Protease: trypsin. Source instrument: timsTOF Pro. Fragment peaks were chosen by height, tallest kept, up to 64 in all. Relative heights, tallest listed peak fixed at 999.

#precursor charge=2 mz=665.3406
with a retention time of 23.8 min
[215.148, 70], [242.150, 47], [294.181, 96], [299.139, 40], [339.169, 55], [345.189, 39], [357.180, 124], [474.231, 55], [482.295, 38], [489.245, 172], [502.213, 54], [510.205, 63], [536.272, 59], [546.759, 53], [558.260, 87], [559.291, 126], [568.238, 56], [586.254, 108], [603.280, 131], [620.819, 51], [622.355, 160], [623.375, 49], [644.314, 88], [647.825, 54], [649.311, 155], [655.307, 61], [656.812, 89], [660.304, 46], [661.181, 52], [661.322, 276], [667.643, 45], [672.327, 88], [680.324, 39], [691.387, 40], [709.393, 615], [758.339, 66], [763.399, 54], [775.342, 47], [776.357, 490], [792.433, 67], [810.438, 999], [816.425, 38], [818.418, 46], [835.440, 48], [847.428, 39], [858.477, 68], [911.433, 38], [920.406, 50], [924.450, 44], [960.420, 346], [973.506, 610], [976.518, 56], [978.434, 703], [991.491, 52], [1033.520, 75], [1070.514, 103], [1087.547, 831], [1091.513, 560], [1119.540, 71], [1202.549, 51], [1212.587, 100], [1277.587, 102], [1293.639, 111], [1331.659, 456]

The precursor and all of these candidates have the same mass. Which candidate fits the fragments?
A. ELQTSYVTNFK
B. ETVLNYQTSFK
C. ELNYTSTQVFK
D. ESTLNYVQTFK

The peptide is ELNYTSTQVFK (C). Ion types: b and y; matched: 2 for A, 1 for B, 7 for C and 2 for D.

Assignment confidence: 99%
Annotated peaks:
294.181  y2
622.355  y5
709.393  y6
810.438  y7
973.506  y8
1087.547  y9
357.180  b3
691.387  y6-H2O
792.433  y7-H2O
1070.514  y9-NH3
339.169  b3-H2O
603.280  b5-H2O
920.406  b8-NH3